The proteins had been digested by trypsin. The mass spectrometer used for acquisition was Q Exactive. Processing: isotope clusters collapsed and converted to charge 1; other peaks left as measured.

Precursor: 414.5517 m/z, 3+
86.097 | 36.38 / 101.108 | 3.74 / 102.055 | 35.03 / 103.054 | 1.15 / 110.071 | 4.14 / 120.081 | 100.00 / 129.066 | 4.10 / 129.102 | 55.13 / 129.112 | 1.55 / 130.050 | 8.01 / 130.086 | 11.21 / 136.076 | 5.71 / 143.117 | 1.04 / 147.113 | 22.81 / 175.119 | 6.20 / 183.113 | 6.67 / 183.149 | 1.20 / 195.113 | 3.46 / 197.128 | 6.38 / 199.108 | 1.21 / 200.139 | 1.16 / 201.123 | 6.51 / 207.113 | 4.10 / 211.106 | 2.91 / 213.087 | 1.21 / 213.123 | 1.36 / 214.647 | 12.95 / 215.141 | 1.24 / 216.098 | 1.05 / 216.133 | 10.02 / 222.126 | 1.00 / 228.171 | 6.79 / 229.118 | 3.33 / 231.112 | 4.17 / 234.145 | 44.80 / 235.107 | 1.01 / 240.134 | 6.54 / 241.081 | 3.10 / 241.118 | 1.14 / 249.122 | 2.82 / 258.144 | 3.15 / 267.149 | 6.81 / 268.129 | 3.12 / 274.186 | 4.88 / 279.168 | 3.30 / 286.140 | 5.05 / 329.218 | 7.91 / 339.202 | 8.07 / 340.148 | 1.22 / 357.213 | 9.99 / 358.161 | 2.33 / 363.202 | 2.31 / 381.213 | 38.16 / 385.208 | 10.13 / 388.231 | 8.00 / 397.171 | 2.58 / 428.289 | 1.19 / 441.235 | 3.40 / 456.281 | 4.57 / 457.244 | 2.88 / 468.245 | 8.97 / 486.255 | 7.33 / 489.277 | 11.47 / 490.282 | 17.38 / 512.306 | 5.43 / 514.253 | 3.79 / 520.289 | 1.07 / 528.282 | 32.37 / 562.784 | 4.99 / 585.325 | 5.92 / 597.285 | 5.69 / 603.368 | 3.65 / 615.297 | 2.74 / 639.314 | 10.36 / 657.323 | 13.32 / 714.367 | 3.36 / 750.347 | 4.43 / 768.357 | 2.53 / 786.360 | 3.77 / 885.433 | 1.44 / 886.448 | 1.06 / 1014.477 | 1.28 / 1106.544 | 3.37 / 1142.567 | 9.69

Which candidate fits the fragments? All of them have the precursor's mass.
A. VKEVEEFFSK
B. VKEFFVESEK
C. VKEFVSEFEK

VKEVEEFFSK (A).

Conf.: firm
Marked peaks:
147.11  y1
234.15  y2
381.21  y3
528.28  y4
657.32  y5
786.36  y6
885.43  y7
1014.48  y8
1142.57  y9
228.17  b2
357.21  b3
456.28  b4
585.33  b5
714.37  b6
129.10  y1-H2O
130.09  y1-NH3
216.13  y2-H2O
363.20  y3-H2O
639.31  y5-H2O
768.36  y6-H2O
562.78  y9-H2O 2+
339.20  b3-H2O
329.22  a3
428.29  a4
201.12  internal-EV-CO
207.11  internal-FS-CO
211.11  internal-EV-H2O
229.12  internal-EV
235.11  internal-FS
240.13  internal-KE-H2O
258.14  internal-KE
340.15  internal-EVE-H2O
358.16  internal-EVE
486.26  internal-KEVE
101.11  imm(K)
102.06  imm(E)
120.08  imm(F)